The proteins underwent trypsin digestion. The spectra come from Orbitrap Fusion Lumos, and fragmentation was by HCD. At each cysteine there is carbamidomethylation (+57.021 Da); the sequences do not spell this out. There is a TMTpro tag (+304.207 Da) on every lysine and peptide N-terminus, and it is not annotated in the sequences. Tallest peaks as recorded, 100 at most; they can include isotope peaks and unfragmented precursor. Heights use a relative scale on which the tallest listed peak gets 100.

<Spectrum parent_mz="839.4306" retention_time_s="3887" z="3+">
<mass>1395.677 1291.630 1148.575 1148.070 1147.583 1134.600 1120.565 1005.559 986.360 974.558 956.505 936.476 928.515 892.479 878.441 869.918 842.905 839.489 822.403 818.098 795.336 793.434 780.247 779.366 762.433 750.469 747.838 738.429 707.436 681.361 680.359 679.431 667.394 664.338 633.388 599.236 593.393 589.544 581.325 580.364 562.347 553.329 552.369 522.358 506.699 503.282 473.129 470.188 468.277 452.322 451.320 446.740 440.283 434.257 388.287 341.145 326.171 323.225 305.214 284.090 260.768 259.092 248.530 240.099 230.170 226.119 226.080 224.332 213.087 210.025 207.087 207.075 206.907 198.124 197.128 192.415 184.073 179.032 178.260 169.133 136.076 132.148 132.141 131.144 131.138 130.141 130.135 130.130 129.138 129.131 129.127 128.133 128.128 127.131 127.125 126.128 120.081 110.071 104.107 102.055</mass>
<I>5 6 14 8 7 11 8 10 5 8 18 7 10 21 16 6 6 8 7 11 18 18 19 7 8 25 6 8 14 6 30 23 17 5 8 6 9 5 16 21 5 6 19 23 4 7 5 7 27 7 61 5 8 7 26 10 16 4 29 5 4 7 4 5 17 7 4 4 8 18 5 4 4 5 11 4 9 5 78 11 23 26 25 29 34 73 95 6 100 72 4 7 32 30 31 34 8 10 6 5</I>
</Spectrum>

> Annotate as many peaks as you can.
y1 = 451.320 | y2 = 580.364 | y3 = 679.431 | y4 = 750.469 | y6 = 974.558 | b1 = 434.257 | b2 = 581.325 | b5 = 892.479 | b6 = 1005.559 | b7 = 1134.600 | b9 = 1395.677 | y2-H2O = 562.347 | a2 = 553.329 | precursor-CH4SO+++ = 818.098 | imm E = 102.055 | imm H = 110.071 | imm F = 120.081 | cleaved tag = 305.214 | reporter = 126.128 | reporter = 127.125 | reporter = 127.131 | reporter = 128.128 | reporter = 128.133 | reporter = 129.127 | reporter = 129.131 | reporter = 129.138 | reporter = 130.130 | reporter = 130.135 | reporter = 130.141 | reporter = 131.138 | reporter = 131.144 | reporter = 132.141 | reporter = 132.148 | y1 iso1 = 452.322

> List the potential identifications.
EFPDVLECTM[Oxidation]SHAVEK 99%

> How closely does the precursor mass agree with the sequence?
Theory gives m/z 839.4267; the error is then +4.6 ppm.

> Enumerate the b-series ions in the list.
b1, b2, b5, b6, b7 and b9.